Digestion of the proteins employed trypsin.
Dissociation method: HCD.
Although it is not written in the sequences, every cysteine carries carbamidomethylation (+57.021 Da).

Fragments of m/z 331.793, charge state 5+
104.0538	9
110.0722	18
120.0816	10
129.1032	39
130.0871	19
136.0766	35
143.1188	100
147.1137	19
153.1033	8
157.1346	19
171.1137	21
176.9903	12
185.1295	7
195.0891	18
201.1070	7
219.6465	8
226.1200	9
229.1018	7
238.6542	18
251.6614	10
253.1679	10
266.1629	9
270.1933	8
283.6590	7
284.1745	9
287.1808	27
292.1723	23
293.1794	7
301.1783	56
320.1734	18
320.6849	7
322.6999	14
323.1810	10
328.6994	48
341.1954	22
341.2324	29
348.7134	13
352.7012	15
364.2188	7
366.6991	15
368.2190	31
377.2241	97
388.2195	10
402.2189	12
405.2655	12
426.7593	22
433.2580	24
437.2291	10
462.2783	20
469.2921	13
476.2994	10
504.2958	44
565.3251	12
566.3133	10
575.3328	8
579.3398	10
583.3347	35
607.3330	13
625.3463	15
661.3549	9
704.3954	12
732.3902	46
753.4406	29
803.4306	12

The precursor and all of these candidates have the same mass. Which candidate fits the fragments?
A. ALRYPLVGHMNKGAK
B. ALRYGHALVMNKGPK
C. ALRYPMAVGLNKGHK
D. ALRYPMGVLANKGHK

Option C: ALRYPMAVGLNKGHK. A count of matched b and y ions gives 5 for A, 4 for B, 19 for C and 13 for D.

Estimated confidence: firm
Peaks accounted for: 104.0538: immonium M; 110.0722: immonium H; 129.1032: y1-H2O; 130.0871: y1-NH3; 136.0766: immonium Y; 143.1188: internal AV-CO; 147.1137: y1; 157.1346: a2; 171.1137: internal AV; 185.1295: b2; 195.0891: internal GH; 201.1070: internal PM-CO; 229.1018: internal PM; 266.1629: y2-H2O; 270.1933: internal LR; 283.6590: y5-NH3²⁺; 284.1745: y2; 292.1723: y5²⁺; 301.1783: b5²⁺; 320.1734: internal RY; 341.1954: y3; 341.2324: b3; 348.7134: y6²⁺; 366.6991: b6²⁺; 377.2241: y7²⁺; 402.2189: b7²⁺; 426.7593: y8²⁺; 433.2580: internal LRY; 437.2291: internal NKGH; 462.2783: y9²⁺; 469.2921: y4; 476.2994: a4; 504.2958: b4; 566.3133: y5-NH3; 583.3347: y5; 704.3954: a6; 732.3902: b6; 753.4406: y7; 803.4306: b7